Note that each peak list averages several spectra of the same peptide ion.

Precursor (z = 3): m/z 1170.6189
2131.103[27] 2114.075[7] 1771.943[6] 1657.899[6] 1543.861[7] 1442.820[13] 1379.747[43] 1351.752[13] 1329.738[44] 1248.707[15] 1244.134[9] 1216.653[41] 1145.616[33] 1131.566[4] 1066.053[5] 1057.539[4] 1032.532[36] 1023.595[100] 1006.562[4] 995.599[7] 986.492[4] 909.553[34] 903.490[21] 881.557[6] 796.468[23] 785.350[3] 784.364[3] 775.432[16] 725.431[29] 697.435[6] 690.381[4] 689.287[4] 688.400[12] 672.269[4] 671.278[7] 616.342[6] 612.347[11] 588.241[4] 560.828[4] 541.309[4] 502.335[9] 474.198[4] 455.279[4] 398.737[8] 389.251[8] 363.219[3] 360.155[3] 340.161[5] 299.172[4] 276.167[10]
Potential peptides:
* RAEIAAIALNPQMPDFNNTILALEQSGELLTR - secure
Modified residues: none; Chemical formula: C153H253N43O49S; Theoretical neutral mass: 3508.8348 Da; Share of listed intensity explained: 97%; Source protein: Dipeptidyl carboxypeptidase (dcp, P24171); Protein positions: 40-71; Organism: Escherichia coli; Order not shown by the fragments: R1-A5, P14-F16, G27-E28, T31-R32
Ion assignments:
* 1023.595 = b10
* 1329.738 = y12
* 1379.747 = b13
* 1216.653 = y11
* 1032.532 = y9
* 909.553 = b9
* 1145.616 = y10
* 725.431 = b7
* 2131.103 = y19
* 796.468 = b8
* 903.490 = y8
* 775.432 = y7
* 1248.707 = b12
* 1442.820 = y13
* 1351.752 = a13
* 688.400 = y6
* 612.347 = b6
* 276.167 = y2
* 1244.134 = y22^2
* 502.335 = y4
* 389.251 = y3
* 398.737 = b8^2
* 995.599 = a10
* 1543.861 = y14
* 2114.075 = y19-NH3
* 881.557 = a9
* 1771.943 = y16
* 697.435 = a7
* 1657.899 = y15
* 616.342 = b12-NH3^2
* 340.161 = b3-NH3
* 1066.053 = y19^2
* 588.241 = internal-PDFNN
* 474.198 = internal-PDFN
* 1006.562 = b10-NH3
* 1131.566 = y20^2
* 560.828 = b11^2
* 690.381 = b13^2
* 1057.539 = y19-NH3^2
* 689.287 = internal-PDFNNT
* 541.309 = b5
* 455.279 = b9^2
* 299.172 = internal-ALN
* 363.219 = b7^2
* 360.155 = internal-PDF

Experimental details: The origin of the sample is Escherichia coli. Fragment ions were generated by HCD.